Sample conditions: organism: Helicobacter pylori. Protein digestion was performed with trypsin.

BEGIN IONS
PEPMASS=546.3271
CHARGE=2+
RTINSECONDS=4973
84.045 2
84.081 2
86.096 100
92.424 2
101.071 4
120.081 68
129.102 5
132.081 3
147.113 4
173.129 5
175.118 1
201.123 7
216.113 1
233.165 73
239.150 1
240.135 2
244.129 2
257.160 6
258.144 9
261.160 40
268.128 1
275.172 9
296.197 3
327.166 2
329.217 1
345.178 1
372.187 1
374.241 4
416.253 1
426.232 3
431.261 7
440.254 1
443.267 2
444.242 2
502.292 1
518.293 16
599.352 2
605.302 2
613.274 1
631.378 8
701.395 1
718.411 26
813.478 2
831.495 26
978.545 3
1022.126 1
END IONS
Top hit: LFLSISGVQK, probability 99%
Mods: none; Precursor error: +0.9 ppm; Explained intensity: 92%; Cleavages seen: 8 of 9; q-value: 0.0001; Protein: 6-phosphogluconolactonase (pgl, A0A7K1P1I1); Protein positions: 182-191; Protein's organism: Helicobacter pylori; Order not shown by the fragments: L1-F2
Peaks accounted for: 86.096 = immonium L/I; 233.165 = a2+; 120.081 = immonium F; 261.160 = b2+; 718.411 = b7+; 831.495 = y8+; 518.293 = y5+; 275.172 = y2+; 258.144 = y2-NH3+; 631.378 = y6+; 431.261 = y4+; 201.123 = LS internal; 257.160 = y2-H2O+; 173.129 = LS-CO internal; 129.102 = y1-H2O+; 374.241 = b3+; 101.071 = immonium Q; 147.113 = y1+; 84.045 = immonium Q-NH3; 244.129 = SGV internal; 813.478 = y8-H2O+; 443.267 = b4-H2O+; 84.081 = immonium K-NH3; 372.187 = SGVQ internal; 416.253 = y8++; 345.178 = SISG internal